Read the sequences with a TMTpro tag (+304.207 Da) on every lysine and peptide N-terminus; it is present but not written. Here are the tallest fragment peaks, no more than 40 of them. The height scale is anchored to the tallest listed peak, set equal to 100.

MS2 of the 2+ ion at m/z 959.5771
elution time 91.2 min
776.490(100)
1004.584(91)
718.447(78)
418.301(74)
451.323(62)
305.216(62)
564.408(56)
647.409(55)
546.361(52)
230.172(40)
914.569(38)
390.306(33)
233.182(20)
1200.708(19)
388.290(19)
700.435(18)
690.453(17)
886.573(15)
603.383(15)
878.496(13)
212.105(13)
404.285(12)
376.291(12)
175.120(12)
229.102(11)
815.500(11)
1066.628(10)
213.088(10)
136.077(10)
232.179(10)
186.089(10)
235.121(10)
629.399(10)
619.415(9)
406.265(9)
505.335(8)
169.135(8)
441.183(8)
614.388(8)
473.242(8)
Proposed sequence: LQTAPVPMPDLK
Reliability: 0.99
Chemical formula: C75[13C]14H150N16[15N]4O23S; Monoisotopic mass: 1917.1255 Da; Precursor error: +7.4 ppm; Backbone bonds with an ion: 9 of 11; Organism: Mus musculus; Measured neutral mass: 1917.140 Da; Residues the ladder does not order: P7-M8, P9-D10
Peaks accounted for: y1 (451.323); y2 (564.408); y4 (776.490); y6 (1004.584); y8 (1200.708); b1 (418.301); b2 (546.361); b3 (647.409); b4 (718.447); b5 (815.500); b6 (914.569); b3-H2O (629.399); b4-H2O (700.435); a1 (390.306); a3 (619.415); a4 (690.453); a6 (886.573); internal PD (213.088); internal PM (229.102); internal PMPD (441.183); intact tag (305.216)

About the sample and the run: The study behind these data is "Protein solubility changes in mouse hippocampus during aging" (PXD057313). Sample organism: Mus musculus. Experimental condition: run type: fraction series; material: hippocampus; fraction: 7. The proteins had been digested by trypsin. Fragmentation by HCD; spectra measured on Orbitrap Exploris 480.